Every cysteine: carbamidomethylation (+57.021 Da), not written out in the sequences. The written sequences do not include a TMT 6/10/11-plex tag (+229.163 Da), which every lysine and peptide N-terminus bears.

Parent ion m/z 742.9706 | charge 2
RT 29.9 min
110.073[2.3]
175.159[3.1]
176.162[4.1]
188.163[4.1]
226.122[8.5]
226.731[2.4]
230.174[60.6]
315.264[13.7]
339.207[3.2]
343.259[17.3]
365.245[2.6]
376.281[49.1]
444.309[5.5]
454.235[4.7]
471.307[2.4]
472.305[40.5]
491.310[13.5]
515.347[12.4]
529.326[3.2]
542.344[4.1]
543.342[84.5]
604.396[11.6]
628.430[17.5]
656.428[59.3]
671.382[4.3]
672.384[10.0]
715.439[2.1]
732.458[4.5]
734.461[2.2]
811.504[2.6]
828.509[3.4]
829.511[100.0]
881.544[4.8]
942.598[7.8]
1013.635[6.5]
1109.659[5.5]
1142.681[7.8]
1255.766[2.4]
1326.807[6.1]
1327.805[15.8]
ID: IEAIPQIDK (99%)
Mods: only the fixed ones
Calculated monoisotopic mass: 1483.9016 Da
Mass error: +16.9 ppm
Bond coverage: 8 of 8
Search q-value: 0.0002
Protein: Glutathione S-transferase class-mu 26 kDa isozyme (P08515)
Residues: 183-191
Protein's organism: Schistosoma japonicum
Measured neutral mass: 1483.927 Da
Fragment assignments: int(PQ) 226.122 | intact tag 230.174 | a1 315.264 | int(IPQ) 339.207 | b1 343.259 | y1 376.281 | a2 444.309 | int(PQID) 454.235 | b2 472.305 | y2 491.310 | a3 515.347 | b3 543.342 | y3 604.396 | a4 628.430 | b4 656.428 | y4 732.458 | precursor-17^2 734.461 | y5-18 811.504 | y5 829.511 | b6 881.544 | y6 942.598 | y7 1013.635 | b8 1109.659 | y8 1142.681

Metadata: Biological source: Arabidopsis thaliana. The study compares the proteome response to endoplasmic reticulum stress, induced by tunicamycin, in seedlings of two Arabidopsis ecotypes (Col and Ler) differing in stress sensitivity, with a bzip28 bzip60 double mutant in the Col background as a further control. Untreated and treated seedlings were analysed in three biological replicates using TMT isobaric labelling, so each run holds a mix of conditions. Conditions of this sample: material: whole seedlings. Proteins were proteolysed with trypsin. Note that the data were acquired on Q Exactive with HCD fragmentation.